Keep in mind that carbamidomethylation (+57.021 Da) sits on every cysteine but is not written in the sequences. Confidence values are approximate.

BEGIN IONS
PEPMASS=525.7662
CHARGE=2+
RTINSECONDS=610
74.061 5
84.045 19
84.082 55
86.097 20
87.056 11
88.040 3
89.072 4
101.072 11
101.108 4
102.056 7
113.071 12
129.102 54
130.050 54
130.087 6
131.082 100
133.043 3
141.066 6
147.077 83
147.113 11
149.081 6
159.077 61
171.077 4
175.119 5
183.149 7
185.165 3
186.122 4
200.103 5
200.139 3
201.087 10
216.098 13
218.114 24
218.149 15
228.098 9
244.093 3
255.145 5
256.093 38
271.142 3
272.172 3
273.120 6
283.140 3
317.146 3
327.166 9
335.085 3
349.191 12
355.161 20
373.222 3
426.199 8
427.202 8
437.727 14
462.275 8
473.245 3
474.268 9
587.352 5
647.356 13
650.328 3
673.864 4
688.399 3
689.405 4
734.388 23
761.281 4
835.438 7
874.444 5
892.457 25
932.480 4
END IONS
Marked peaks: y1 (147.113) | y2 (218.149) | y3 (349.191) | y4 (462.275) | y6 (647.356) | y7 (734.388) | y8 (835.438) | y9 (892.457) | b2 (159.077) | b3 (216.098) | b4 (317.146) | y1-H2O (129.102) | y1-NH3 (130.087) | y2-H2O (200.139) | y9-H2O (874.444) | y9-H2O++ (437.727) | y10-H2O++ (473.245) | b2-H2O (141.066) | a2 (131.082) | int. SGQ (273.120) | immonium T (74.061) | immonium Q-NH3 (84.045) | immonium K-NH3 (84.082) | immonium L/I (86.097) | immonium Q (101.072) | immonium K (101.108)
Proposed sequence: SAGTSGQLMAK
Posterior probability: 99%
Formula: C42H75N13O16S
Calculated mass: 1049.5175 Da
Share of listed intensity explained: 56%
Bonds covered: 8 of 10
Stretches of unproven order: S1-A2, G6-Q7

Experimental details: organism=Myxococcus xanthus DK 1622. Recorded for this sample: strain: DK1622 derivative. Digestion was done with trypsin. Recorded on Q Exactive.